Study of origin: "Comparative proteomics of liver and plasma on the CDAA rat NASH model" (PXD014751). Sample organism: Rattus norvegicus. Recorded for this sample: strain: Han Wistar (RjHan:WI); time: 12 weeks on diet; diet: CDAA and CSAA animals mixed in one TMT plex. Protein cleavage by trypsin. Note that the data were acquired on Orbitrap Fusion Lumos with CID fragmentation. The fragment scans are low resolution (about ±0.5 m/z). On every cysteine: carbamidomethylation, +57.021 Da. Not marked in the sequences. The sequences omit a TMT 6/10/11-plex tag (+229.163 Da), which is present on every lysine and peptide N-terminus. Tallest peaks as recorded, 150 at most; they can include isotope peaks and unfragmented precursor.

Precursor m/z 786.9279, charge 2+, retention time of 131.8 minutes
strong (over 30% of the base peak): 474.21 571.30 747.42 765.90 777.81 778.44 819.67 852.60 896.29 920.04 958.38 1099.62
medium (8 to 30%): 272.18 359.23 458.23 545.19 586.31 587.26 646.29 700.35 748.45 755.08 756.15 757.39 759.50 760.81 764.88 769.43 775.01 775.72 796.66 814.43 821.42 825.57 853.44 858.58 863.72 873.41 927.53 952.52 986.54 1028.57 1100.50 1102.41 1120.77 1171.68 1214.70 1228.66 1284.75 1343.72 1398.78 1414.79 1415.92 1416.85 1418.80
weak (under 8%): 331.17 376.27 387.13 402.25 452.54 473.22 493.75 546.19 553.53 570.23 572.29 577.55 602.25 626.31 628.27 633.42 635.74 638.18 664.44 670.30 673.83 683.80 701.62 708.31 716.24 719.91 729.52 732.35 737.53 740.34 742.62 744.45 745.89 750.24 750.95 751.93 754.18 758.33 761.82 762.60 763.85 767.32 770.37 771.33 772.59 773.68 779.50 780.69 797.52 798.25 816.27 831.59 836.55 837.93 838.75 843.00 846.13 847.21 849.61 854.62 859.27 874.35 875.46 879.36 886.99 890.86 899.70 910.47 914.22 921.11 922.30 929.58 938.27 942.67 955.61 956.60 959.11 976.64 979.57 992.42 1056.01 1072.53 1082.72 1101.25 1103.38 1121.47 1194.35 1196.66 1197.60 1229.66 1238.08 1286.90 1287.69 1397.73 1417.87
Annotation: 1099.62 is y10+ | 474.21 is b2+ | 777.81 is precursor-H2O++ | 272.18 is y2-NH3+ | 1214.70 is y11+ | 873.41 is b6+ | 759.50 is b5+ | 814.43 is y7+ | 1028.57 is y9+ | 927.53 is y8+ | 986.54 is b7+ | 1171.68 is b9+ | 646.29 is b4+ | 359.23 is b1+ | 1284.75 is b10+ | 700.35 is y6+ | 1398.78 is b11+ | 545.19 is b3+ | 402.25 is y3+ | 874.35 is b6+ iso1 | 473.22 is y4+ | 910.47 is y8-NH3+ | 628.27 is b4-H2O+ | 1197.60 is y11-NH3+ | 1196.66 is y11-H2O+ | 331.17 is a1+
Call: EDATLNLNAINR (almost certain)
Chemical formula: C63[13C]4H114N19[15N]O23; Calculated monoisotopic mass: 1571.8470 Da; Precursor error: -3.7 ppm; Bonds covered: 11 of 11; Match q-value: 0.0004; Source protein: Fructose-bisphosphate aldolase (Aldob, F7FHU2); Observed mass: 1571.841 Da; Termini: one end was not made by the enzyme; Order not fixed by the main ion series: none